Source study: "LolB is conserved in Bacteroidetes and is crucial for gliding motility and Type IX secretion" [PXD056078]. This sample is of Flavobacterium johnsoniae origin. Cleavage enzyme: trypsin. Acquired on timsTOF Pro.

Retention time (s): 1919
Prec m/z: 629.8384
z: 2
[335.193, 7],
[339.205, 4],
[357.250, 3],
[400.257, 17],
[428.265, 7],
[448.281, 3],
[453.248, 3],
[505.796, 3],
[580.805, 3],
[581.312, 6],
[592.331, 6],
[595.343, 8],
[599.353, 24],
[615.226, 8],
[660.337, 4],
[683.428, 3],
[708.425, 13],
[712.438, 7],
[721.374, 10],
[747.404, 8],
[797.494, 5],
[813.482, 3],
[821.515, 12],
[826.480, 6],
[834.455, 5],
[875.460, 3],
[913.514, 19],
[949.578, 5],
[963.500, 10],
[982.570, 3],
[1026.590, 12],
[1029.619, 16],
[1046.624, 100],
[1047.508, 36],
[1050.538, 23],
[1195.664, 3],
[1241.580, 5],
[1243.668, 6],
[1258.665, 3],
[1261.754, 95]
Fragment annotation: 599.353: y5, 712.438: y6, 826.480: y7, 913.514: y8, 1026.590: y9, 660.337: b6
Sequence: TMISNLPQNIK
ID confidence: probable, 90%
Other contenders: none
Chemical formula: C54H95N15O17S
Theoretical neutral mass: 1257.6751 Da
Precursor mass error: -10.2 ppm
Matched intensity: 14%
Bond coverage: 5 of 10
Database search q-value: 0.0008
Protein: Candidate bifunctional acetylxylan esterase/feruloyl esterase Carbohydrate esterase family 1/carbohydrate esterase family 6 (Fjoh_3878, A5FD34)
Protein positions: 97-107
Precursor neutral mass: 1257.662 Da
Order not fixed by the main ion series: T1-M2, P7-K11